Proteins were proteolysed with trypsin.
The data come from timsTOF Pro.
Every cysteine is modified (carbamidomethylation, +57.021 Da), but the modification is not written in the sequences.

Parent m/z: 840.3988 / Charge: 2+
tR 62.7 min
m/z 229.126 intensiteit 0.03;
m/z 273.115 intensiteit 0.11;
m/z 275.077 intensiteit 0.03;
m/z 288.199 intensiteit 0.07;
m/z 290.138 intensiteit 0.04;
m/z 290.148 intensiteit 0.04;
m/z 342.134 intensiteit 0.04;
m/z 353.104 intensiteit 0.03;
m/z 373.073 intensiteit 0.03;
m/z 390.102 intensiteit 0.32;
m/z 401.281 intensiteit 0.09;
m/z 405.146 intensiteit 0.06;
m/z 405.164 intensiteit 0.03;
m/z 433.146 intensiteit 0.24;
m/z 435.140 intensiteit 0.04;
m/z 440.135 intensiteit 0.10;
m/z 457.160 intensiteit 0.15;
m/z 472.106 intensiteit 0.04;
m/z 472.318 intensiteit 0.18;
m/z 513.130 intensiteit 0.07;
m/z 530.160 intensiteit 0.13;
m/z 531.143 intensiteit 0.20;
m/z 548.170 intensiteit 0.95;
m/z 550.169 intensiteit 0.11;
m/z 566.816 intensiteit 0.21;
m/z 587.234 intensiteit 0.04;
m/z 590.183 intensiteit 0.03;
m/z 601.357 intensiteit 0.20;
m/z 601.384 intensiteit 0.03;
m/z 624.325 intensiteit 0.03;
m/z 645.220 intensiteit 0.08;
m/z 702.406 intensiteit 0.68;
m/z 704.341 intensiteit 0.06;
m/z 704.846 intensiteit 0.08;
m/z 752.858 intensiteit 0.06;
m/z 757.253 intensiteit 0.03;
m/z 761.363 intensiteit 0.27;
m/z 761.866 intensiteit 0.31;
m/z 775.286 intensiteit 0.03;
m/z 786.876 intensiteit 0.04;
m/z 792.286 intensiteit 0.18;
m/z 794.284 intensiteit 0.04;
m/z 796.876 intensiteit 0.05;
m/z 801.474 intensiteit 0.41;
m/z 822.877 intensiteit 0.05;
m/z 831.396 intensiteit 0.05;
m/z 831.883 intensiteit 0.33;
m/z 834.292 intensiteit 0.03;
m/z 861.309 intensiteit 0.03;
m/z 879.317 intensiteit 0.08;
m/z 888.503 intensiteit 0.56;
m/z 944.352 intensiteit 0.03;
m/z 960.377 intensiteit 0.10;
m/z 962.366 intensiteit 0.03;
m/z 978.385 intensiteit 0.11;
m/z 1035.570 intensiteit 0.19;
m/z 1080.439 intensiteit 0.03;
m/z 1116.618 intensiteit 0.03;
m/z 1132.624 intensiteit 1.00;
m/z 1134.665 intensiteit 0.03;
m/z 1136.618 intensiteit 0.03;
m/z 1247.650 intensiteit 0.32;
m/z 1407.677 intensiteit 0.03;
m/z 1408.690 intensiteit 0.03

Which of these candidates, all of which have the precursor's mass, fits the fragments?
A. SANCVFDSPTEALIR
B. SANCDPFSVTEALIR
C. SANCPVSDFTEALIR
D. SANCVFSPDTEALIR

Which one? B, SANCDPFSVTEALIR.

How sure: 99%
Marked peaks: 288.199 = y2 | 401.281 = y3 | 472.318 = y4 | 601.357 = y5 | 702.406 = y6 | 801.474 = y7 | 888.503 = y8 | 1035.570 = y9 | 1132.624 = y10 | 566.816 = y10^2 | 1247.650 = y11 | 624.325 = y11^2 | 1407.677 = y12 | 704.341 = y12^2 | 761.363 = y13^2 | 796.876 = y14^2 | 273.115 = b3 | 433.146 = b4 | 548.170 = b5 | 645.220 = b6 | 792.286 = b7 | 879.317 = b8 | 978.385 = b9 | 530.160 = b5-18 | 531.143 = b5-17 | 861.309 = b8-18 | 960.377 = b9-18 | 831.396 = precursor-18^2 | 831.883 = precursor-17^2 | 275.077 = int NC | 390.102 = int NCD | 704.846 = y12^2 13C | 761.866 = y13^2 13C | 1408.690 = y12 13C